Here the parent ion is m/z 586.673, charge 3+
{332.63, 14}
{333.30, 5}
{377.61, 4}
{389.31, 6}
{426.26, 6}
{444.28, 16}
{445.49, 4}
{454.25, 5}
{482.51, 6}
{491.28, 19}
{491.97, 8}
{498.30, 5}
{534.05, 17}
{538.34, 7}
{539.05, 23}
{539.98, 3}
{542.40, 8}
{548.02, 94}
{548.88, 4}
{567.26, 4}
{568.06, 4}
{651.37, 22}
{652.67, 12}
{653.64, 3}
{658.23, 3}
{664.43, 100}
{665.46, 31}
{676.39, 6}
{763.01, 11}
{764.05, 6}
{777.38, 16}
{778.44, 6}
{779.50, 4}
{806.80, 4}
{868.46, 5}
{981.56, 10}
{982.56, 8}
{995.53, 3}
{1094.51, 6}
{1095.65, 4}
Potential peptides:
1. KDTVPVLDLLPLGYSK 0.99
Calculated monoisotopic mass: 1756.9975 Da
Explained intensity: 76%
Bond coverage: 7 of 15
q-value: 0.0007
Protein: Large ribosomal subunit protein uL15 (LEL_01498, A0A168KP62)
Residues whose order the peaks leave open: K1-V4, P5-D8, G13-Y14, S15-K16
Fragment annotation: {"y6 2+": 332.63, "y7 2+": 389.31, "b4": 444.28, "y4": 454.25, "b9 2+": 491.28, "b10-H2O 2+": 539.05, "b10 2+": 548.02, "y5": 567.26, "b12 2+": 652.67, "y12 2+": 658.23, "y6": 664.43, "y6 13C": 665.46, "b14 2+": 763.01, "y7": 777.38, "y7 13C": 778.44, "b8": 868.46, "b9": 981.56, "b9 13C": 982.56, "b10": 1094.51, "b10 13C": 1095.65}

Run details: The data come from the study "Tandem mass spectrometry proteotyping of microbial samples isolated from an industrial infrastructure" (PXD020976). Enzyme: trypsin. Instrument of acquisition: LTQ Orbitrap. Fragments were measured at unit resolution, so match them within 0.5 m/z.